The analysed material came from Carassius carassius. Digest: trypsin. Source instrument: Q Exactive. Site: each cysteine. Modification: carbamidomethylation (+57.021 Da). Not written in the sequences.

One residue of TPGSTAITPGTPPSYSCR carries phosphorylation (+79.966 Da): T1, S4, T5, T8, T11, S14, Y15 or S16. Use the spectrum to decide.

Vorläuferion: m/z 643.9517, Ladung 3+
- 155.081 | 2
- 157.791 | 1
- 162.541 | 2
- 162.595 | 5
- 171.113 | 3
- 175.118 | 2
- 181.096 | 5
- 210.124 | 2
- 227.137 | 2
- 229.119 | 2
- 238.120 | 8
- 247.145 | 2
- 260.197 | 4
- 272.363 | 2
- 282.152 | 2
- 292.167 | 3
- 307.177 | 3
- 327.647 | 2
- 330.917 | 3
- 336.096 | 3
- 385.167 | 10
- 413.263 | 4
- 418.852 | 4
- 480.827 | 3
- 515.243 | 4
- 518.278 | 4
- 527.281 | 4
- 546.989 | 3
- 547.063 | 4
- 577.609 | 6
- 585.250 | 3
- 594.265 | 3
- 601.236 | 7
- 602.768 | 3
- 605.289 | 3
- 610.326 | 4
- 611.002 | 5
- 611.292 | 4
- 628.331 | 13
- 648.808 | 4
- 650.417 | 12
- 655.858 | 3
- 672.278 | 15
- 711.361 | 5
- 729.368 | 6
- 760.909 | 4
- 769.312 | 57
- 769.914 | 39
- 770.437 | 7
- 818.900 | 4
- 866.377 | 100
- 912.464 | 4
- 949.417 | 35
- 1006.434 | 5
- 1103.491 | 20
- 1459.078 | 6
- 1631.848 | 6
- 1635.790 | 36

Putting the modification on T11 matches y10++ at 601.236 and b8+ at 729.368; putting it on T8 does not. The fragment evidence, y6++ at 385.167 and y5+ at 672.278, agrees with T11 but not with S14. It is T11, and not Y15, that fits y6++ at 385.167, y4+ at 585.250 and y5+ at 672.278. T11 carries the modification: TPGSTAITPGT(ph)PPSYSCR.

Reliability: near certain, 99%
Fragment annotation: 155.081 = int PG; 171.113 = a2+; 175.118 = y1+; 181.096 = b2-H2O+; 238.120 = b3-H2O+; 336.096 = int PGT(ph); 385.167 = y6++; 515.243 = b6+; 527.281 = int PGSTAI; 585.250 = y4+; 601.236 = y10++; 602.768 = y11-H3PO4++; 611.292 = precursor-H3PO4+++; 628.331 = b7+; 672.278 = y5+; 711.361 = b8-H2O+; 729.368 = b8+; 866.377 = y7+; 949.417 = y8-H3PO4+; 1006.434 = y9-H3PO4+; 1103.491 = y10-H3PO4+